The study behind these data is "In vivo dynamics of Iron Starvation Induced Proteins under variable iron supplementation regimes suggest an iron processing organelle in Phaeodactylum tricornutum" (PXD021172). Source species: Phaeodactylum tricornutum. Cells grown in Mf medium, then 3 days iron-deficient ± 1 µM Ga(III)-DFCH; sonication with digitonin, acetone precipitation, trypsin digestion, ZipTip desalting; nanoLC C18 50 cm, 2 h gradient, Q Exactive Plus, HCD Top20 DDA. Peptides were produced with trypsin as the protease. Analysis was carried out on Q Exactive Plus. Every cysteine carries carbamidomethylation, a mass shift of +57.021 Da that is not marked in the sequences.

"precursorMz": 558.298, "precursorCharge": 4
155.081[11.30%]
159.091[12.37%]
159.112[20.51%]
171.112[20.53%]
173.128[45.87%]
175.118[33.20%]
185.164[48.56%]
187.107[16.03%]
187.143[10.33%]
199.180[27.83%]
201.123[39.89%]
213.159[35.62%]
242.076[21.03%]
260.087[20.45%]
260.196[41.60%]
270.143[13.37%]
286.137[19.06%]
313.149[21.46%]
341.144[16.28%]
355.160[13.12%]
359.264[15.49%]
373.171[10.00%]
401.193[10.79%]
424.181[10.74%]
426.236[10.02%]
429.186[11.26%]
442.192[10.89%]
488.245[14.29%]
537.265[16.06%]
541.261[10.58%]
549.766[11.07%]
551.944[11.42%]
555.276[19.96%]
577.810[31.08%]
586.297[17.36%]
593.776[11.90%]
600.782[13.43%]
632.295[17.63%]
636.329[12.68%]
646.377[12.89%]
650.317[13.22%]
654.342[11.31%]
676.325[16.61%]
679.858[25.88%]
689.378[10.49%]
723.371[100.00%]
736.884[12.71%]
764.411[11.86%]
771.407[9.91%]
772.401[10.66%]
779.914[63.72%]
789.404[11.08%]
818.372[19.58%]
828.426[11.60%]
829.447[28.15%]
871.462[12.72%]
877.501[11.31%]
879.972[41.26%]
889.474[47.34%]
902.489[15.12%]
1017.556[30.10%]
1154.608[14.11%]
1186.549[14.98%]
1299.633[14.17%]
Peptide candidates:
  IGDSVTVISGFHKNETGEVLK, 99%
Molecular formula: C98H160N26O33 | Explained intensity: 58% | From protein: Large ribosomal subunit protein uL24c (rpl24, A0T0J0) | Location: 11-31
Annotated peaks: internal SV-28 (159.112), b2 (171.112), internal VT-28 (173.128), internal VI-28 (185.164), internal SV (187.107), internal VT (201.123), internal VI (213.159), internal GDS-18 (242.076), internal GDS (260.087), y2 (260.196), b3 (286.137), b4-18 (355.160), y3 (359.264), b4 (373.171), internal SGFH (429.186), b6-18 (555.276), y10(2+) (577.810), y6 (646.377), b7-18 (654.342), y12(2+) (679.858), y13(2+) (723.371), y14-17(2+) (771.407), y14(2+) (779.914), y15(2+) (829.447), y16(2+) (879.972), y9 (1017.556), y10 (1154.608)